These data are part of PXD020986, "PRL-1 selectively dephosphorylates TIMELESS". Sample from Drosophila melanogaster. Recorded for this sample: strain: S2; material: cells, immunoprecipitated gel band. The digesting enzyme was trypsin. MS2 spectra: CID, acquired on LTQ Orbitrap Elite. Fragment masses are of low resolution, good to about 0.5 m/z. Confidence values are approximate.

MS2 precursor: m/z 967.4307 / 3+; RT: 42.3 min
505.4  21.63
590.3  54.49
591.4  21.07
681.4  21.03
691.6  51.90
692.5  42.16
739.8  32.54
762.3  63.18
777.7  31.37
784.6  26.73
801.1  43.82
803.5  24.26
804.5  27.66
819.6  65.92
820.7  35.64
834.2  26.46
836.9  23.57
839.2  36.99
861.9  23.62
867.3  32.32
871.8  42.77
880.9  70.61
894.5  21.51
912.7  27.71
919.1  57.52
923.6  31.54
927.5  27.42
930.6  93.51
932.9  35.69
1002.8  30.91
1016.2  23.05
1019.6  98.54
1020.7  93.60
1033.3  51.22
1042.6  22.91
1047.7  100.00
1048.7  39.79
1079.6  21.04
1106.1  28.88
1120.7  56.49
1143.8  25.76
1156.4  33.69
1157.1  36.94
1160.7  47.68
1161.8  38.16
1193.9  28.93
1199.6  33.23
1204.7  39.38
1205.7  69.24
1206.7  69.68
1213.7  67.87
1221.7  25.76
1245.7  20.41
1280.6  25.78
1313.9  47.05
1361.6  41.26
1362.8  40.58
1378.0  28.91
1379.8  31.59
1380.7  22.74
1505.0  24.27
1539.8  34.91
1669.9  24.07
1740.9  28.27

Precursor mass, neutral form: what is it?
(m/z − 1.00728) × 3 = 2899.270 Da.

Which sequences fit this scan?
KTSVSSAGDDVLGGSC[+57.0215]SSWAEQTDAEQK
Confidence: 0.99

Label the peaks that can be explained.
1047.7 -> b11, 1019.6 -> y9, 1205.7 -> y10, 1213.7 -> b24++, 819.6 -> y7, 1120.7 -> y21++, 590.3 -> y5, 691.6 -> y6, 1160.7 -> b12, 1313.9 -> b26++, 1361.6 -> b15, 1048.7 -> b11 isotope, 1161.8 -> b12 isotope, 820.7 -> y7 isotope, 1539.8 -> y13, 1156.4 -> y22++ or b23++, 1199.6 -> y23++, 1379.8 -> y12, 1378.0 -> b27++ or y27-H2O++, 1740.9 -> y16, 927.5 -> y17++, 861.9 -> y16-H2O++, 1380.7 -> y12 isotope, 591.4 -> y5 isotope, 681.4 -> b15++

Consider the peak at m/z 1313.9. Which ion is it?
The peak at m/z 1313.9 comes from b26++, that is, the first 26 residues (KTSVSSAGDDVLGGSCSSWAEQTDAE), charge 2+.